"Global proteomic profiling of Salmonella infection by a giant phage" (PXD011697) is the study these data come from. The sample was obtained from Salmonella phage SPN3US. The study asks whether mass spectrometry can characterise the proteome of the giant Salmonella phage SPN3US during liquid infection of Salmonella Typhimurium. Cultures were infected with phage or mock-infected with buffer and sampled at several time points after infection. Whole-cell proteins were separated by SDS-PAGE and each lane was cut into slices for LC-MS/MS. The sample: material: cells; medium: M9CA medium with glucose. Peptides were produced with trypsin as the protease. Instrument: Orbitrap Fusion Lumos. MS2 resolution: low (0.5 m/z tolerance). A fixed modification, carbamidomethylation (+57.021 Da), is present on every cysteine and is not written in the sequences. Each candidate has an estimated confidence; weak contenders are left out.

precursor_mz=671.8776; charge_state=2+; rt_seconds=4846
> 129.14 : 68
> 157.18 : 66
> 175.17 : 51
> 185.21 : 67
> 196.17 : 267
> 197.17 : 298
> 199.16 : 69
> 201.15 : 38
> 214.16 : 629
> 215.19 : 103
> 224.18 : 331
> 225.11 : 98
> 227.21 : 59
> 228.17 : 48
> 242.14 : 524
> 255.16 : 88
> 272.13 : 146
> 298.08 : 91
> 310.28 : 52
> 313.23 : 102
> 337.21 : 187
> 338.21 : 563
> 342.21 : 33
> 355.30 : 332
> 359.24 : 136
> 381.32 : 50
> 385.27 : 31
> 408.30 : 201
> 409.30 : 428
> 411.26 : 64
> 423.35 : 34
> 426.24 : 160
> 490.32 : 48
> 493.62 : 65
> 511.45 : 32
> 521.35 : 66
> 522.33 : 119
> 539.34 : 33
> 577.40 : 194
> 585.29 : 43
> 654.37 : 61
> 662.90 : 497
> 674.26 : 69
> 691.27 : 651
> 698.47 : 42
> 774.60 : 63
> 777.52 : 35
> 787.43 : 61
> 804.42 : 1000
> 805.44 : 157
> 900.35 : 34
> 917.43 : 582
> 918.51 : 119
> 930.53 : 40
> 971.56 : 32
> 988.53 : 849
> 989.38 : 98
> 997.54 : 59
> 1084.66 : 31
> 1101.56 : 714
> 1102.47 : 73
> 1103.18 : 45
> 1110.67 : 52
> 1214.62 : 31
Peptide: QLLAILNSMSPR
Match probability: 0.99
Formula: C58H103N17O17S | Monoisotopic mass: 1341.7439 Da | Mass error: -2.4 ppm | Explained intensity: 82% | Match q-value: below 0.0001 | Protein match: Uncharacterized protein (SPN3US_0022, G5DEB5) | Position in protein: 415-426 | Organism: Salmonella phage | Measured neutral mass: 1341.741 Da | Residues the ladder does not order: none
Peak assignments:
y7: 804.42
y9: 988.53
y10: 1101.56
y6: 691.27
a2: 214.16
y8: 917.43
b3-NH3: 338.21
b2: 242.14
prec-H2O^2: 662.90
b4-NH3: 409.30
b3: 355.30
b2-H2O: 224.18
b4-H2O: 408.30
y5: 577.40
b3-H2O: 337.21
b4: 426.24
y7 iso1: 805.44
y2: 272.13
y3: 359.24
b5-NH3: 522.33
y8 iso1: 918.51
y9 iso1: 989.38
y2-NH3: 255.16
y10 iso1: 1102.47
y6-NH3: 674.26
y1-H2O: 157.18
b5-H2O: 521.35
y7-NH3: 787.43
y1: 175.17
y4: 490.32
b5: 539.34
y3-NH3: 342.21
y9-NH3: 971.56
a5: 511.45
y11: 1214.62
y10-NH3: 1084.66